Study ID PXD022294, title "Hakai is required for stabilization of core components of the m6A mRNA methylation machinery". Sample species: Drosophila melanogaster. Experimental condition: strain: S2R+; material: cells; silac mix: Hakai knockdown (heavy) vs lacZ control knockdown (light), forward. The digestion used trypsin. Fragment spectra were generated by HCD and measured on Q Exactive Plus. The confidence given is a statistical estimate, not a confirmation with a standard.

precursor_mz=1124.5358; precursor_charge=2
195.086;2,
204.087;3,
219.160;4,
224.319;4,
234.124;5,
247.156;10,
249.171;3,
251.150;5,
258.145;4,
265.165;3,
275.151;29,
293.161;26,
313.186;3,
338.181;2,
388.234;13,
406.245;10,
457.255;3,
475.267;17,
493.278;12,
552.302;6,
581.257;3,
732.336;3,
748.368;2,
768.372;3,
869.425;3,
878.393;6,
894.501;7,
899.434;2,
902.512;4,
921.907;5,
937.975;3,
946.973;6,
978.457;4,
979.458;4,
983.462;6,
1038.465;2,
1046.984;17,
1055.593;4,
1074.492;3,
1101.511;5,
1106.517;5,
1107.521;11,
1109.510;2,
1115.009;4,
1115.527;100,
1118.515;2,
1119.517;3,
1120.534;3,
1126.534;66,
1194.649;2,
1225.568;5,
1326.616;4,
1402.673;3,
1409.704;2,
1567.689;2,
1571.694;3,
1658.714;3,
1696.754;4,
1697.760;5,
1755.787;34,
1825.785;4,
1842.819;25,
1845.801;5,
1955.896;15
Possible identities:
#1 [+42.0106]-LHISPSNMTNQNTSEYLEK (80%)
#2 other (20%)
Interpreted peaks:
1115.53  prec-H2O++
1755.79  y15
275.15  b2-H2O
293.16  b2
1842.82  y16
475.27  b4-H2O
1046.98  y18++
1955.90  y17
388.23  b3-H2O
493.28  b4
406.25  b3
983.46  y8
552.30  y4
878.39  y15++
1225.57  y10
921.91  y16++
251.15  internal HI
1697.76  b15 M+1
1326.62  y11
1825.79  y16-NH3
258.15  y2-H2O
1696.75  b15
978.46  y17++
265.17  a2
1119.52  b10-H2O
732.34  b13-NH3++
869.43  y7
1658.71  y14
768.37  y6
1571.69  y13
1038.47  y18-NH3++
338.18  internal HIS